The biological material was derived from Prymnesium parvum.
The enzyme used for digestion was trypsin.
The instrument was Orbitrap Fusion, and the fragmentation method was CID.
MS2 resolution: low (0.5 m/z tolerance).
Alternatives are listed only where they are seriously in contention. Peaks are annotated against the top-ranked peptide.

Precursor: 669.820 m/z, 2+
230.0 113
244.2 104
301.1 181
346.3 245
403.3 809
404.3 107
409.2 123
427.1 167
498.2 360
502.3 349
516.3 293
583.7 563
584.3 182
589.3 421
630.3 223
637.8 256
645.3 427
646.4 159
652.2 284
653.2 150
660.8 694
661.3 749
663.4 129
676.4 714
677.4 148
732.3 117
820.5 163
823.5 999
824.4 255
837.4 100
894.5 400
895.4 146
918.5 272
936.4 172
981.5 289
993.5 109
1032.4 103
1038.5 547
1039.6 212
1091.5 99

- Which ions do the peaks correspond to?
  y4 346.3; y5 +G 403.3; y6 +V 502.3; y7 +S 589.3; y8 +S 676.4; y9 +F 823.5; y10 +A 894.5; y11 +S 981.5; y12 +G 1038.5; y14^2 +GA 583.7; b3 +TAG 230.0; b4 +A 301.1; b7 +GSA 516.3; b8 +F 663.4; b10 +SS 837.4; b11 +V 936.4; b12 +G 993.5; y13-H2O 1091.5; b7-H2O 498.2; b8-H2O 645.3; b9-H2O 732.3; b11-H2O 918.5; b13-H2O 1032.4; precursor-H2O^2 660.8; y5 13C 404.3; b8-H2O 13C 646.4; y8 13C 677.4; y9 13C 824.4; y10 13C 895.4; y12 13C 1039.6

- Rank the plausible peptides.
  TAGAGSAFSSVGGGGR
Conf.: firm, 99%

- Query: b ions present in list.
  b3, b4, b7, b8, b10, b11 and b12.

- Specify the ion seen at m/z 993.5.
  m/z: 993.5 | Ion: b12 | Description: the first 12 residues (TAGAGSAFSSVG), charge 1+

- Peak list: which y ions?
  y4, y5, y6, y7, y8, y9, y10, y11, y12 and y14.

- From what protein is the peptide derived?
  Acyl-CoA dehydrogenase family member 11 (AB1Y20_008134, A0AB34ITW0), residues 408 to 423.